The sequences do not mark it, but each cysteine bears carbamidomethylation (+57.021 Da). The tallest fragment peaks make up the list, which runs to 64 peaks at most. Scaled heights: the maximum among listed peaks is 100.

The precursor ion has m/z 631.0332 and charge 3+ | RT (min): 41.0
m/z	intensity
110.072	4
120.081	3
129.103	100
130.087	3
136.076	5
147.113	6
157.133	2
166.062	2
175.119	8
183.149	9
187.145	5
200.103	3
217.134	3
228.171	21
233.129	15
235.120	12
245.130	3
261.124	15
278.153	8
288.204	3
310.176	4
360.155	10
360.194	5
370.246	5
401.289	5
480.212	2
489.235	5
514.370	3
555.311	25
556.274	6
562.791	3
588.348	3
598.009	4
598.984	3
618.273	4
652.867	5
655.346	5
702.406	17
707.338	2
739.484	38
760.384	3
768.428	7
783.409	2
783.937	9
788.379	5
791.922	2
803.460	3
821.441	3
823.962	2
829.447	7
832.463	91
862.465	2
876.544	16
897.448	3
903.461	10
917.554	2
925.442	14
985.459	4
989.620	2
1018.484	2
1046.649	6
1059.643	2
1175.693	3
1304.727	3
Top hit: VKPYVEEGLHPQIIIR
Estimated probability: 99%
Mods: none
Molecular formula: C88H143N23O23
Calculated monoisotopic mass: 1890.0727 Da
Mass error: +2.7 ppm
Cleavages seen: 14 of 15
Protein match: T-complex protein 1 subunit eta (CCT7, Q99832)
Location: 108-123
Measured neutral mass: 1890.078 Da
Residues whose order the peaks leave open: P11-Q12
Annotation: imm H = 110.072, imm Y = 136.076, y1 = 175.119, b2 = 228.171, internal PY-CO = 233.129, internal HP = 235.120, internal PY = 261.124, y2 = 288.204, internal PYV = 360.194, y6++ = 370.246, y3 = 401.289, internal PYVE = 489.235, y4 = 514.370, y14+++ = 555.311, y10++ = 588.348, y15+++ = 598.009, y11++ = 652.867, y12++ = 702.406, y6 = 739.484, y13++ = 783.937, y14++ = 832.463, y7 = 876.544, y8 = 989.620, y9 = 1046.649, y10 = 1175.693, y11 = 1304.727

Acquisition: Sampled organism(s): Homo sapiens. Fragmentation mode: HCD.